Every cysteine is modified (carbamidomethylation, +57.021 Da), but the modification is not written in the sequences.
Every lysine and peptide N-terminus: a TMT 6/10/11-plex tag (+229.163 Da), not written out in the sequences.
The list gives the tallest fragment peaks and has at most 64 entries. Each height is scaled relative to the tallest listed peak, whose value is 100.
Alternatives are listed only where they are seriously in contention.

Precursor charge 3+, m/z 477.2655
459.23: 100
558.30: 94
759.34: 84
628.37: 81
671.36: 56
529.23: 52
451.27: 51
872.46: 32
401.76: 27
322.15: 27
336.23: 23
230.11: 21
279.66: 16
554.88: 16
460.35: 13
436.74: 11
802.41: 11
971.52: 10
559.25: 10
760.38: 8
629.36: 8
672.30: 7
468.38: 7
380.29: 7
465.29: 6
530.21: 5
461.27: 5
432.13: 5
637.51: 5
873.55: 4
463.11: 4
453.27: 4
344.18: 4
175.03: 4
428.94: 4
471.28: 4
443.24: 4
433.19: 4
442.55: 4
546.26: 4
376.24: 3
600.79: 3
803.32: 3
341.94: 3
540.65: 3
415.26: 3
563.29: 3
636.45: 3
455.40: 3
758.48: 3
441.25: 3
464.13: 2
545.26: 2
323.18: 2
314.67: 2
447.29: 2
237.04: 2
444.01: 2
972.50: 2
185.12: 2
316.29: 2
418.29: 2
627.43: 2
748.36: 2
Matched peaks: y1 at 175.03 | y3^2+ at 230.11 | y4^2+ at 279.66 | y2 at 322.15 | y5^2+ at 336.23 | b5^2+ at 380.29 | y6^2+ at 401.76 | b6^2+ at 436.74 | y3-H2O at 441.25 | y7^2+ at 451.27 | y3 at 459.23 | y3 iso1 at 460.35 | b3 at 529.23 | b3 iso1 at 530.21 | b8^2+ at 554.88 | y4 at 558.30 | y4 iso1 at 559.25 | b4 or b9^2+ at 628.37 | y5 at 671.36 | y5 iso1 at 672.30 | b5 at 759.34 | b5 iso1 at 760.38 | y6 at 802.41 | y6 iso1 at 803.32 | b6 at 872.46 | b6 iso1 at 873.55 | b7 at 971.52 | b7 iso1 at 972.50
Suggested sequence: PSDVMLVHFR [confident]
Mods: only the fixed ones; Molecular formula: C62[13C]4H105N16[15N]O16S; Theoretical neutral mass: 1428.7750 Da; Precursor error: -0.3 ppm; Intensity explained: 86%; Taxon: Homo sapiens

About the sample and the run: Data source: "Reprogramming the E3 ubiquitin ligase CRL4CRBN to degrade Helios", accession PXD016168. The specimen is from Homo sapiens. Sample details: run type: fraction series; strain: Jurkat; material: cells; health: T-cell acute lymphoblastic leukemia cell line; time: 4 hours; tmt channels: vehicle (DMSO) x3, ALV1 1 µM, ALV2 1 µM; fraction: 4. Digestion was done with trypsin. Mass spectrometer: Orbitrap Fusion Lumos. Fragmentation method: CID. Low-resolution MS/MS; allow 0.5 m/z on fragment masses.